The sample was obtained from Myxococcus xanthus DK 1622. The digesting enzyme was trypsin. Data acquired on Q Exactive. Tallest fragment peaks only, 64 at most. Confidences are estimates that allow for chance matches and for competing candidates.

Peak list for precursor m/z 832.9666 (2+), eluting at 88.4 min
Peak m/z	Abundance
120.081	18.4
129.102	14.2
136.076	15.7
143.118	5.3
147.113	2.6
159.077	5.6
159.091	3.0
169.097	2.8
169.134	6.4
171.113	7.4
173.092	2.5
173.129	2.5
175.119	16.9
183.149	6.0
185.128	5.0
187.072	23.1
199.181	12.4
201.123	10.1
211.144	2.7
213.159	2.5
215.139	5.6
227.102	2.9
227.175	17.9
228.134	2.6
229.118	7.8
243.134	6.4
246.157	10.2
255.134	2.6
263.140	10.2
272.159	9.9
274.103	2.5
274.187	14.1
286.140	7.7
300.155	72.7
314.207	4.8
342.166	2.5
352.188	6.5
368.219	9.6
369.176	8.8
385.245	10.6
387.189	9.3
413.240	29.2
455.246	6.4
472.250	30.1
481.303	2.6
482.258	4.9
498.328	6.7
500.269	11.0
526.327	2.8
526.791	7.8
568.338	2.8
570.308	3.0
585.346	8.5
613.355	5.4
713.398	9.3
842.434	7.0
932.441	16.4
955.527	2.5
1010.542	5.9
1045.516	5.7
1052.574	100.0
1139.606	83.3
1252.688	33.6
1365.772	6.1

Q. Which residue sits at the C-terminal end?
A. Arginine (R)

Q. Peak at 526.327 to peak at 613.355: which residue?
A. The gap is 87.028, which matches serine (S), residue mass 87.032.

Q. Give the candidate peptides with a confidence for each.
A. GELLLSPLEQLPEAR (confidence 99%)

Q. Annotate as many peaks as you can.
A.
a2 159.077
int. LS-CO 173.129
y1 175.119
int. PL-CO 183.149
b2 187.072
int. LL-CO 199.181
int. LS 201.123
int. PL 211.144
int. EL-CO 215.139
int. PE 227.102
int. LL 227.175
int. EL 243.134
y2 246.157
a3 272.159
b3 300.155
int. LLS 314.207
a4 385.245
b4 413.240
y4 472.250
a5 498.328
b5 526.327
y9²⁺ 526.791
y10²⁺ 570.308
b6 613.355
y6 713.398
y7 842.434
y8 955.527
y9 1052.574
y10 1139.606
y11 1252.688
y12 1365.772

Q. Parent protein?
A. Tetratricopeptide repeat protein (MXAN_6419, Q1CYI0), residues 2784 to 2798.

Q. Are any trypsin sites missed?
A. It has none.